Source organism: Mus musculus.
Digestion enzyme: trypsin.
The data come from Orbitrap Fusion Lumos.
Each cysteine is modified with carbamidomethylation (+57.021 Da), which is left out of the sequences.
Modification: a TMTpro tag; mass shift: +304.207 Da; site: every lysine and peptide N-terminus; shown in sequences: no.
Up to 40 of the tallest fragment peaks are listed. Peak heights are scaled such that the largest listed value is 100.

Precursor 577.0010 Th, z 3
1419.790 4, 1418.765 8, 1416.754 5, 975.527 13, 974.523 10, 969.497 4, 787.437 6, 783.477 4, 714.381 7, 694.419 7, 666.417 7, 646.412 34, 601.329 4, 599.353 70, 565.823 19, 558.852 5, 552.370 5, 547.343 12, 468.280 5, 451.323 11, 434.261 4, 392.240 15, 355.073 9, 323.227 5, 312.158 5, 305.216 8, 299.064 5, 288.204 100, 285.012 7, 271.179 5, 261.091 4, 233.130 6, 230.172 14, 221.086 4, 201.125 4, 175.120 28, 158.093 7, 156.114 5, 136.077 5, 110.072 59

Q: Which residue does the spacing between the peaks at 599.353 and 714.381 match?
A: Observed difference: 115.028. Matching residue: aspartate (D). Residue mass: 115.027.

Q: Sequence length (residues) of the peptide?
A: Its length is 9 residues.

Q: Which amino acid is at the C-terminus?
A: Residue: arginine (R).

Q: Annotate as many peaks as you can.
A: 136.077 -> imm Y, 158.093 -> y1-NH3, 175.120 -> y1, 271.179 -> y2-NH3, 288.204 -> y2, 305.216 -> cleaved tag, 312.158 -> int DPV, 468.280 -> b1, 565.823 -> b4^2, 599.353 -> y5, 714.381 -> y6

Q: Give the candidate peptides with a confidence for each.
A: YKDDPVDLR
Posterior probability: 99%
Also possible: none found

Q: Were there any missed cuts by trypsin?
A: Yes: after K2 (1 in all).